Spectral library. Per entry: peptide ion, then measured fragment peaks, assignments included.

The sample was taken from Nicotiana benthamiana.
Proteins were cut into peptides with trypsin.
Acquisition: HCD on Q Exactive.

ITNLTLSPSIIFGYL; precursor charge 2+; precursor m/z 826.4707
159.09 35
171.11 30
173.13 70 LS-CO internal
193.10 75 GY-CO internal
201.12 64 LS internal
215.14 70 b2
216.10 31 TN internal
221.09 48 GY internal
228.13 39 NL internal
229.12 34
233.17 32 IF-CO internal
258.15 33
261.16 39 IF internal
295.17 100 y2
298.18 34 LSP internal
329.18 76 b3
344.95 34
411.26 37 PSII internal
412.22 53
498.29 64
499.26 41 y4
525.31 54 b5-H2O
612.34 39 y5
638.39 56 b6-H2O
656.40 44 b6
726.41 44 b7-NH3
809.46 33
842.49 35
909.12 39
909.51 44 y8
996.56 36
1001.46 39
1022.59 48 b10-H2O
1040.60 57 b10
Est. probability: 99%

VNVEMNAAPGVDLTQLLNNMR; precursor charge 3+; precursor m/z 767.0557
159.09 39
175.12 22 y1
185.09 16
185.16 31
201.12 17
213.16 20
214.12 70 b2
230.11 31 TQ internal
369.18 59 PGVD internal
420.20 25 y3
459.27 20
474.20 19
517.21 24 y4-NH3
534.24 61 y4
543.27 17
572.35 16
647.33 100 y5
700.41 35
718.34 22
727.38 24 y13-NH3^2
735.89 26 y13^2
736.39 37 y13^2 M+1
760.42 62 y6
812.37 45 b8-NH3
815.39 16
829.39 41 b8
862.46 28
888.48 76 y7
918.43 18
977.49 52
989.51 68 y8
990.53 37
995.50 19
1023.03 18
1102.61 39 y9
1110.55 16
1143.61 20
1197.58 16 b12
1217.63 20 y10
1470.78 29 y13
Est. probability: 99%

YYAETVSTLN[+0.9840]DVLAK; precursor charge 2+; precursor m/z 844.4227
173.13 15
200.14 14 y2-H2O
201.09 15 AE internal
207.11 11
218.15 17 y2
228.13 16
260.20 21
276.10 22
284.13 14 AET-H2O internal
299.14 100 a2
301.19 24
302.13 16 AET internal
327.13 61 b2
331.24 16 y3
356.15 12
372.22 14
398.17 23 b3
430.30 22 y4
470.27 11
545.33 39 y5
616.32 11
660.36 44 y6
665.83 14
672.86 11 y13-NH3^2
710.32 12
737.41 27
738.11 12
762.32 11
767.92 18
773.44 18 y7
774.44 11
874.49 16 y8
903.47 32
961.52 79 y9
1060.59 27 y10
1161.64 26 y11
1290.68 22 y12
1329.64 23
1361.72 35 y13
1428.72 17
Est. probability: 99%

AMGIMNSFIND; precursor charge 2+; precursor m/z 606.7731
159.09 20
175.09 54 a2
175.12 23
185.16 15
189.05 33
203.08 41 b2
211.11 26
211.14 15
213.05 15
214.03 38
225.04 24
228.13 27
230.08 15 y2-H2O
231.06 81 y2-NH3
233.16 19
239.10 24
248.09 100 y2
260.11 47 b3
268.13 37
286.14 32
333.12 20 MNS internal
344.15 22 y3-NH3
345.19 22 a4
349.15 26 NSF internal
373.19 18 b4
399.23 15
542.22 19
542.37 19
574.26 57
633.36 15
687.30 16 b7-H2O
697.31 21
698.32 47
699.31 35
705.31 19 b7
810.40 20
811.40 25
812.41 35
828.49 16
835.35 18 b8-NH3
Est. probability: 99%

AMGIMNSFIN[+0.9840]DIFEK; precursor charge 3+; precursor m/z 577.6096
167.06 15
175.09 10 a2
189.09 4
203.08 5 b2
217.08 4
221.08 7
221.19 3
239.09 42
260.11 3 b3
276.16 4 y2
281.05 3
285.01 19
286.01 4
299.06 33
303.02 3
344.14 6 IN[+0.9840]D internal
344.97 4
355.07 100
357.07 9
373.08 10
415.04 10
419.00 14
423.22 10 y3
475.00 5
527.33 7
536.31 7 y4
640.41 8
651.33 6 y5
723.91 5
737.91 6
766.36 32 y6
780.45 6
794.45 7
879.45 19 y7
931.52 4
932.51 6
933.51 12
937.62 3
1026.51 3 y8
1094.58 5
Est. probability: 99%